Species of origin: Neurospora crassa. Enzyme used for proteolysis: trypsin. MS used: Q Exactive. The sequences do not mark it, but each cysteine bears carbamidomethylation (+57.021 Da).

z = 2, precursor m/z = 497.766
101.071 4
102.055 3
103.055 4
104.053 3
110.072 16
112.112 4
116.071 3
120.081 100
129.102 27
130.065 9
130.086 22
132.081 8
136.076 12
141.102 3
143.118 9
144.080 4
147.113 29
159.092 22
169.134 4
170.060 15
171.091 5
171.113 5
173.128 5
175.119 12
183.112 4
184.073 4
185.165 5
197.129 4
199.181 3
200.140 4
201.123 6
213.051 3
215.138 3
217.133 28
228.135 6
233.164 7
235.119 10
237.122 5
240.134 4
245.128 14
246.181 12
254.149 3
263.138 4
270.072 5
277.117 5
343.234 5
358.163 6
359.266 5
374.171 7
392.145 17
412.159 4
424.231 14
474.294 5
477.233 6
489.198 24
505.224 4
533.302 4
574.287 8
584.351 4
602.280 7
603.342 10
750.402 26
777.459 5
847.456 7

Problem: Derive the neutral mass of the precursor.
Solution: 993.517 Da, calculated as (m/z − 1.00728) × 2.

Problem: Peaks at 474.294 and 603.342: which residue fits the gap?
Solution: Difference 129.048, in line with glutamate (E) (residue mass 129.043).

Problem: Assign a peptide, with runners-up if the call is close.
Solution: FPFEDIVK, confident, 99%

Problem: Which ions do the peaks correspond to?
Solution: {"y1": 147.113, "y2": 246.181, "y3": 359.266, "y4": 474.294, "y5": 603.342, "y6": 750.402, "y7": 847.456, "y7²⁺": 424.231, "b2": 245.128, "y1-H2O": 129.102, "y1-NH3": 130.086, "a2": 217.133, "int. FE": 277.117, "int. EDI": 358.163, "int. PFE": 374.171, "int. FED": 392.145, "int. PFED": 489.198, "int. PFEDI": 602.280, "immonium E": 102.055, "immonium F": 120.081}

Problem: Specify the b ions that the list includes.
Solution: b2.

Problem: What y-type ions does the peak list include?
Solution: y1, y2, y3, y4, y5, y6 and y7.